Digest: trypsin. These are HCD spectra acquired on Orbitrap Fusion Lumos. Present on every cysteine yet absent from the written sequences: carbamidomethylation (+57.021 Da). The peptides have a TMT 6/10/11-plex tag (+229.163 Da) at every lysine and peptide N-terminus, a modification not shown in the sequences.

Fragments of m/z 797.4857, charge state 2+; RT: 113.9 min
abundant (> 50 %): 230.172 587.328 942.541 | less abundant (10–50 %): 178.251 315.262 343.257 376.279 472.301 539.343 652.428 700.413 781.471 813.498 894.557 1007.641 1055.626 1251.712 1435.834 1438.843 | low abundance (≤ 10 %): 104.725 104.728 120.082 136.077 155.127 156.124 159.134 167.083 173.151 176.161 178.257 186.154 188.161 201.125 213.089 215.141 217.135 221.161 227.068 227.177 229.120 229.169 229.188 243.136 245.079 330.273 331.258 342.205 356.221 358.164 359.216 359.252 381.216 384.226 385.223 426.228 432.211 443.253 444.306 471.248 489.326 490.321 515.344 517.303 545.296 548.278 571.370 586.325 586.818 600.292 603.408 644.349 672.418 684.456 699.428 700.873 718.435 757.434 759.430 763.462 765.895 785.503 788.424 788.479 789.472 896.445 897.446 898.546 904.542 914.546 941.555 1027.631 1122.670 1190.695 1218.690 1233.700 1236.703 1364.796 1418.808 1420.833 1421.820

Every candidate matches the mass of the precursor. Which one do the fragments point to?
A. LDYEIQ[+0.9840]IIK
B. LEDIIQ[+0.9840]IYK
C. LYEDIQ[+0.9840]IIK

Answer: B
How many b and y ions match? 4 for A, 16 for B and 4 for C.

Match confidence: 0.99
Marked peaks:
136.077	immonium Y
201.125	int DI-CO
215.141	int IQ[+0.9840]-CO
227.068	int ED-H2O
227.177	int II
229.120	int DI
230.172	intact tag
243.136	int IQ[+0.9840]
245.079	int ED
315.262	a1
342.205	int DII
343.257	b1
356.221	int IIQ[+0.9840]
358.164	int EDI
359.252	y1-NH3
376.279	y1
444.306	a2
471.248	int EDII
472.301	b2
539.343	y2
587.328	b3
652.428	y3
672.418	a4
700.413	b4
763.462	y4-H2O
781.471	y4
785.503	a5
788.479	precursor-H2O(2+)
813.498	b5
894.557	y5
914.546	a6
942.541	b6
1007.641	y6
1027.631	a7
1055.626	b7
1122.670	y7
1190.695	a8
1218.690	b8
1233.700	y8-H2O
1251.712	y8